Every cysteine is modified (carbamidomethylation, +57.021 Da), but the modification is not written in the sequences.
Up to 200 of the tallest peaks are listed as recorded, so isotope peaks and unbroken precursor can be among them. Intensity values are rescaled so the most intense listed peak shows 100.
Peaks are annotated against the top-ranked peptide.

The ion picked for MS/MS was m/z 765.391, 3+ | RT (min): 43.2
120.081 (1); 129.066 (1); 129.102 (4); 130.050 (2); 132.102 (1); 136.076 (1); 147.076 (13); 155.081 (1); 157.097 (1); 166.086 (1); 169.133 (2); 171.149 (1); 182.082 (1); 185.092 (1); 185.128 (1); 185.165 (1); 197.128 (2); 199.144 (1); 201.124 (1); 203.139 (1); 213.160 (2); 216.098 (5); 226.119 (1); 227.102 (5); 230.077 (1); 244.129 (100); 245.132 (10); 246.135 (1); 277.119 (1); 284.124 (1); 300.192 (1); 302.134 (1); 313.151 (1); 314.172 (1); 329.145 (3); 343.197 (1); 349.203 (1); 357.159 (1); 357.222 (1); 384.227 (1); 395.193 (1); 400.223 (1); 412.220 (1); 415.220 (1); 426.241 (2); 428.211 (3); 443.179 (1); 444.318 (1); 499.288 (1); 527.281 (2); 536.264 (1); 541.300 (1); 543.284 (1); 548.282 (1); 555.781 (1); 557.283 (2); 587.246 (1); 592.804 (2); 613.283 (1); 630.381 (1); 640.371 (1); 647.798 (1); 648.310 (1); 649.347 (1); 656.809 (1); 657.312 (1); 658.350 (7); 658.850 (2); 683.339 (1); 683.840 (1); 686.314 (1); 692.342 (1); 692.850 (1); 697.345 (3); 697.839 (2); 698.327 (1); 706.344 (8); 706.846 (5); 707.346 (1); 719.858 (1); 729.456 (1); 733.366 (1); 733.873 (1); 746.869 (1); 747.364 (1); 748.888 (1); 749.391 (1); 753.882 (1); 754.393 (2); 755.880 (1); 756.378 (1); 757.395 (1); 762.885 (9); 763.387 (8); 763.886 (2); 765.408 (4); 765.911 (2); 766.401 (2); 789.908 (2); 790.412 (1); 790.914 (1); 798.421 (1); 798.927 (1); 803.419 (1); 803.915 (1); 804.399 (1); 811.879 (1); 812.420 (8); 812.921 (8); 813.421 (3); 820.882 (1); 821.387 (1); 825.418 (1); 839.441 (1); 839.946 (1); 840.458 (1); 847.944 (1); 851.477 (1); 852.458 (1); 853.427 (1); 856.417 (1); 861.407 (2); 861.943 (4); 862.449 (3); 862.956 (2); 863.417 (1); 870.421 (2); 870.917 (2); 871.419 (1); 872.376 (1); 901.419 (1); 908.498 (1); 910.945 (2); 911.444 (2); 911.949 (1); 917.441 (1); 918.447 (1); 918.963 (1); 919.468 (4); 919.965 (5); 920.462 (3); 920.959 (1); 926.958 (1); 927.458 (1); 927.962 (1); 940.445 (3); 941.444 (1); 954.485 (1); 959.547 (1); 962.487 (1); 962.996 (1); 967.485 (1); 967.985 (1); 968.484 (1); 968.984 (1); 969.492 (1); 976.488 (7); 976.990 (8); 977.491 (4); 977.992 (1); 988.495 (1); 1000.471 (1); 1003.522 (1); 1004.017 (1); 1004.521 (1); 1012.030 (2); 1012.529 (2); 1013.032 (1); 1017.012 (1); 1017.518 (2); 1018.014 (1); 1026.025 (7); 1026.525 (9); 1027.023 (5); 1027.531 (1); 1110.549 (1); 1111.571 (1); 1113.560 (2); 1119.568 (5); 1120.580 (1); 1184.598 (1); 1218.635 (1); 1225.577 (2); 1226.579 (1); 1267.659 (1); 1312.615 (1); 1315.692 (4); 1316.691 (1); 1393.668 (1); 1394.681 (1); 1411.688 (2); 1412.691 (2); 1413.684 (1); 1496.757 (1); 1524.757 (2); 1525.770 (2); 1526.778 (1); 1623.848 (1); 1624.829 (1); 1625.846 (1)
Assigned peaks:
129.066: y1-H2O
130.050: y1-NH3
147.076: y1
169.133: internal VP-CO
171.149: internal VV-CO
185.165: internal VI-CO
197.128: internal VP
199.144: internal VV
213.160: internal VI
226.119: b2-H2O
227.102: b2-NH3
230.077: internal DN
244.129: b2
245.132: b2 isotope
246.135: b2 2nd isotope
284.124: internal DSV-H2O
300.192: internal SVI
302.134: internal DSV
314.172: internal VVD
329.145: internal QEA
343.197: y3
415.220: internal IDSV
428.211: internal VVDN
555.781: b10^2+
647.798: b12-H2O^2+
656.809: b12^2+
657.312: b12^2+ isotope
697.345: b13-H2O^2+
706.344: b13^2+
706.846: b13^2+ isotope
707.346: b13^2+ 2nd isotope
753.882: b14-H2O^2+
754.393: b6
762.885: b14^2+
763.387: b14^2+ isotope
763.886: b14^2+ 2nd isotope
803.419: b15-H2O^2+
803.915: b15-NH3^2+
812.420: b15^2+
812.921: b15^2+ isotope
813.421: b15^2+ 2nd isotope
825.418: b7
861.943: b16^2+
862.449: b16^2+ isotope
862.956: b16^2+ 2nd isotope
910.945: b17-NH3^2+
911.444: b17-NH3^2+ isotope
911.949: b17-NH3^2+ 2nd isotope
919.468: b17^2+
919.965: b17^2+ isotope
920.462: b17^2+ 2nd isotope
920.959: b17^2+ 3rd isotope
940.445: b8
941.444: b8 isotope
967.485: b18-H2O^2+
967.985: b18-H2O^2+ isotope
968.484: b18-H2O^2+ 2nd isotope
968.984: b18-H2O^2+ 3rd isotope
976.488: b18^2+
976.990: b18^2+ isotope
977.491: b18^2+ 2nd isotope
977.992: b18^2+ 3rd isotope
1017.012: b19-H2O^2+
1017.518: b19-NH3^2+
1018.014: b19-NH3^2+ isotope
1026.025: b19^2+
1026.525: b19^2+ isotope
1027.023: b19^2+ 2nd isotope
1027.531: b19^2+ 3rd isotope
1110.549: b10
1225.577: b11
1226.579: b11 isotope
1312.615: b12
1393.668: b13-H2O
1394.681: b13-H2O isotope
1411.688: b13
1412.691: b13 isotope
1413.684: b13 2nd isotope
1524.757: b14
1525.770: b14 isotope
1526.778: b14 2nd isotope
1623.848: b15
Best match: KDRPQEADGIDSVIVVDNVPQ
Confidence: confident
Other contenders: -
Intensity explained: 68%
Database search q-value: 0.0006
Protein's organism: Homo sapiens
Neutral mass: 2293.151 Da
Cleavage: one end was not made by the enzyme
Order taken from the database: K1-D2, R3-E6, G9-I10

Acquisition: Origin (species): Homo sapiens. Sample details: strain: HEK 293T; extract: chymotrypsin digest. The peptides result from digestion with chymotrypsin. Peptides were fragmented with HCD and the spectra were recorded on Q Exactive.